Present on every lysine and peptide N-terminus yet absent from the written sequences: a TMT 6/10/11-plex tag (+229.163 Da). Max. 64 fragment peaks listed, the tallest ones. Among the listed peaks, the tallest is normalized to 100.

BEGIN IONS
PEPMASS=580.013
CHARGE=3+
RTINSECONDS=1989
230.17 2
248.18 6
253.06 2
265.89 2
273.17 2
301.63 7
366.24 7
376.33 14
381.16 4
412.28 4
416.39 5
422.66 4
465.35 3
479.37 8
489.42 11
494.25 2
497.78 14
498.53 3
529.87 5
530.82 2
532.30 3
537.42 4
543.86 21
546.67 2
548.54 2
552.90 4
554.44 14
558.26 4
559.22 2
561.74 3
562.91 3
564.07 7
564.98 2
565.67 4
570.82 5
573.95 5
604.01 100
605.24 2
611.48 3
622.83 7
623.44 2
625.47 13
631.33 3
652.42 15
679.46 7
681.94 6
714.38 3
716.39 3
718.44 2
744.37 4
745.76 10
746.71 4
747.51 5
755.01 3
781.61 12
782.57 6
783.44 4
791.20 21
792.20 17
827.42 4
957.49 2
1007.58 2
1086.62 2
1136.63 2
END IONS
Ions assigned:
y1 376.33
b6²⁺ 479.37
y2 489.42
b7²⁺ 543.86
b8²⁺ 625.47
y3 652.42
b9²⁺ 681.94
b4-NH3 714.38
y4 781.61
y4 M+1 782.57
b6 957.49
y6 1007.58
b7 1086.62
y7 1136.63
Rank 1: TRDELIEYIK
Confidence: 99%
Alternative assignments: nothing close
PTMs: only the fixed ones | Chemical formula: C73[13C]8H134N16[15N]2O23 | Share of listed intensity explained: 26% | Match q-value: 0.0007 | Protein: Coiled-coil domain-containing protein 91 (CCDC91, Q7Z6B0) | Residues: 392-401 | Precursor neutral mass: 1737.017 Da | Order not fixed by the main ion series: T1-D3

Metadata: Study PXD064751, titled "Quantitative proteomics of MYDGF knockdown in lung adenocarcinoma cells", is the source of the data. This one is from Homo sapiens. The proteins had been digested by trypsin. Mass spectrometer Orbitrap Fusion Lumos, fragmentation CID. The fragment scans are low resolution (about ±0.5 m/z).